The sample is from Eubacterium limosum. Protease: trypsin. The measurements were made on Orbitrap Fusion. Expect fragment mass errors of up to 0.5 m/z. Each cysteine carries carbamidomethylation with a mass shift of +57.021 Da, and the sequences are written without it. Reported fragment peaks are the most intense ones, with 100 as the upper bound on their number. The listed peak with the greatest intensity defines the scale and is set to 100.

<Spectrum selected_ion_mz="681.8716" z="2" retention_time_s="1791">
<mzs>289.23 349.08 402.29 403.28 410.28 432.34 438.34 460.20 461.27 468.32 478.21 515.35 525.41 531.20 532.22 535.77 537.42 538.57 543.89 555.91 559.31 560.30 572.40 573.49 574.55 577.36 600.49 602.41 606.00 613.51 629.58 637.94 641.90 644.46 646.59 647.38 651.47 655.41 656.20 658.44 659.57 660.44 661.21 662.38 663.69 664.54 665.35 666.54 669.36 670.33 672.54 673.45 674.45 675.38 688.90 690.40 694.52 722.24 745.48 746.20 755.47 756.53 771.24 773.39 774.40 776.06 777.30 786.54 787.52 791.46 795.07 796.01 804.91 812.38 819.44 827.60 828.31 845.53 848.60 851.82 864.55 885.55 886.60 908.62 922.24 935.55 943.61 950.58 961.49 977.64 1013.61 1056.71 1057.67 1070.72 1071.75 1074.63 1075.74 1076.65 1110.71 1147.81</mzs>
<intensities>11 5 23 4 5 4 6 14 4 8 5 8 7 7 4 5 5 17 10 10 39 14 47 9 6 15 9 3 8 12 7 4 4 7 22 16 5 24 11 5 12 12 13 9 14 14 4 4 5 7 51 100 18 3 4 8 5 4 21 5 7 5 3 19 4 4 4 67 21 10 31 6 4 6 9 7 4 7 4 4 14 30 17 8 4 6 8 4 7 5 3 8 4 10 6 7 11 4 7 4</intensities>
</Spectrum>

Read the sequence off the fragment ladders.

Precursor m/z = 681.8716, charge = 2+, neutral mass = 1361.729 Da.

We read the y series from the C-terminus, starting from water plus a proton (19.018):
y2 289.23: +270.21 = perhaps N + R (order unknown)
y3 402.29: +113.06 = L/I
y4 515.35: +113.06 = L/I
y5 572.40: +57.05 = G
y6 673.45: +101.05 = T
y7 786.54: +113.09 = L/I
y8 885.55: +99.01 = V
y9 1013.61: +128.06 = K/Q
y10 1070.72: +57.11 = G
MH+ exceeds the last y ion by 292.02, corresponding to perhaps E + Y (order unknown)

Starting from a proton (1.007), the b series reads from the N-terminus:
b 478.21: +477.20 = residues left unassigned
b 577.36: +99.15 = V
b 690.40: +113.04 = L/I
b 791.46: +101.06 = T
b 848.60: +57.14 = G
b 961.49: +112.89 = L/I
b 1074.63: +113.14 = L/I
Beyond the last b ion, up to the whole peptide (MH+, less water): 270.10 = perhaps N + R (order unknown)

These singly charged ions give only part of the sequence: [292.02]G(K/Q)VLTGLL[270.21]. L = Leu or Ile.

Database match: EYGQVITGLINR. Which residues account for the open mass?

EY accounts for the 292.02 gap (calc. 292.106).
NR accounts for the 270.21 gap (calc. 270.144).
Its calculated mass is 1361.730 Da, and the precursor gives 1361.729.

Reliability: secure, 99%
Explained peaks:
  673.45 y6
  786.54 y7
  672.54 precursor-H2O++
  572.40 y5
  559.31 b5-H2O
  885.55 y8
  655.41 y6-H2O
  402.29 y3
  787.52 y7 iso1
  773.39 b7-H2O
  674.45 y6 iso1
  886.60 y8 iso1
  577.36 b5
  460.20 b4-H2O
  289.23 y2
  791.46 b7
  1070.72 y10
  573.49 y5 iso1
  515.35 y4
  690.40 b6
  1056.71 b10-H2O
  943.61 b9-H2O
  1074.63 b10
  961.49 b9
  1071.75 y10 iso1
  478.21 b4
  848.60 b8
  403.28 y3 iso1
  1013.61 y9